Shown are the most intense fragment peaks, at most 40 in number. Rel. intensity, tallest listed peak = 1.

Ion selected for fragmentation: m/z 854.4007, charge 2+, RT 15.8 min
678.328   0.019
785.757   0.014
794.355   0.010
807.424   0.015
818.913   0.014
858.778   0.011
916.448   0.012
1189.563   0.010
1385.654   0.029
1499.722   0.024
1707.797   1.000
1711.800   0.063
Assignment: AHNPTGVDPTEQQWK (tentative)
Annotated peaks:
678.328   0.019 = ?
785.757   0.014 = ?
794.355   0.010 = ?
807.424   0.015 = ?
818.913   0.014 = ?
858.778   0.011 = ?
916.448   0.012 = y7
1189.563   0.010 = ?
1385.654   0.029 = y12
1499.722   0.024 = y13
1707.797   1.000 = ?
1711.800   0.063 = ?

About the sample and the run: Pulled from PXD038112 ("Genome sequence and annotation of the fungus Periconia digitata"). In terms of species, the sample is from Periconia digitata. Protease used: trypsin. Spectrometer: timsTOF Pro.